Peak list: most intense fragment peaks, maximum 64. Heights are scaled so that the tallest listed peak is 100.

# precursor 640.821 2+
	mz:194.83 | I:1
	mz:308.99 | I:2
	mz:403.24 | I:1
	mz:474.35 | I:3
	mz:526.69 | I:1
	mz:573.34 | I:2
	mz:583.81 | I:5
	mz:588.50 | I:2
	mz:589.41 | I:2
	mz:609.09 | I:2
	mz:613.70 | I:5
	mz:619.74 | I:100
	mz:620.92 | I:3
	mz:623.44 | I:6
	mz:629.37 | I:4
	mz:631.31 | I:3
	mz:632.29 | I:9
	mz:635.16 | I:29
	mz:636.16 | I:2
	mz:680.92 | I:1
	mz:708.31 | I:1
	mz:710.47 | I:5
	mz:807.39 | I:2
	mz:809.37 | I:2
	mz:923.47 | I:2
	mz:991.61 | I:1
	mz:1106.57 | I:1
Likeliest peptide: NNENVHVAIDR (prob. 0.90)
Modified residues: none
Monoisotopic mass: 1279.6269 Da
Intensity explained: 9%
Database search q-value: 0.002
Taxon: Paratrimastix pyriformis
Precursor neutral mass: 1279.627 Da
Residues whose order the peaks leave open: N2-V5, I9-D10
Annotation:
- 403.24: y3
- 474.35: y4
- 710.47: y6
- 583.81: y10^2
- 708.31: b6
- 807.39: b7
- 1106.57: b10

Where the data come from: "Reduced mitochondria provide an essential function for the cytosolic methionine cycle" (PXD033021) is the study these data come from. The sample comes from Paratrimastix pyriformis. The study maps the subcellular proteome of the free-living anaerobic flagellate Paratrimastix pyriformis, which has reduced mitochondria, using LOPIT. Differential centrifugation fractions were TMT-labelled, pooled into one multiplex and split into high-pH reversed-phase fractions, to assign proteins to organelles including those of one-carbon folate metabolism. Sample details: material: cells; tmt channels: differential centrifugation subcellular fractions (LOPIT). Proteins were subjected to digestion with trypsin. The measurements used Orbitrap Fusion as the mass spectrometer and CID for fragmentation. MS2 resolution: low (0.5 m/z tolerance).